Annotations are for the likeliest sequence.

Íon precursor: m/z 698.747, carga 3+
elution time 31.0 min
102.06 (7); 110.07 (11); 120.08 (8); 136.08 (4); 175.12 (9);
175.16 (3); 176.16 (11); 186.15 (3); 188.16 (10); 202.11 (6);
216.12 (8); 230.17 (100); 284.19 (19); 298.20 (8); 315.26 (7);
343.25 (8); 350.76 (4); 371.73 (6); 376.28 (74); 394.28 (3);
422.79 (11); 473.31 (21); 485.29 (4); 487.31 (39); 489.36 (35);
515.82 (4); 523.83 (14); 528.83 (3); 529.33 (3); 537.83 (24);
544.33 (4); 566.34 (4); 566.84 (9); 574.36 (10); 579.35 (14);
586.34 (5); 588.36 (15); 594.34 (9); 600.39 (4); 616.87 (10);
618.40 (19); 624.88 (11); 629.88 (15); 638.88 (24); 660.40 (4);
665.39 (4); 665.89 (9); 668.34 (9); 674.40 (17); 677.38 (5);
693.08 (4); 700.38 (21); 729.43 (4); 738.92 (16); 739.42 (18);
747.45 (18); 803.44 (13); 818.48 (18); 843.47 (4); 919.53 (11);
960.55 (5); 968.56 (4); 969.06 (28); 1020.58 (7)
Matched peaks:
102.06  immonium E
230.17  cleaved tag
315.26  a1
343.25  b1
350.76  b2++
376.28  y1
394.28  b3++
422.79  b4++
487.31  b5++
489.36  y2
528.83  b6-H2O++
529.33  b6-H2O++ isotope
537.83  b6++
579.35  b7-H2O++
588.36  b7++
600.39  y3-H2O
618.40  y3
629.88  b8-H2O++
638.88  b8++
665.39  b9-H2O++
674.40  b9++
729.43  y4-H2O
738.92  b10++
739.42  b10++ isotope
747.45  y4
803.44  b11++
818.48  y5
919.53  y6
1020.58  y7
Best hit: [+229.1629]-LK[+229.1629]SGETTTAEEIK[+229.1629]
Confidence: 99%
Close rivals: none found
Calculated monoisotopic mass: 2093.2188 Da | Cleavages seen: 12 of 12 | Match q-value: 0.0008 | From protein: Medium-chain acyl-CoA ligase ACSF2, mitochondrial (Acsf2, Q8VCW8) | Position in protein: 558-570

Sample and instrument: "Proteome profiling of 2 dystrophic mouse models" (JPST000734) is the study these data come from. The sample originates from Mus musculus. Digestion was done with trypsin. Fragment spectra were generated by HCD and measured on Q Exactive.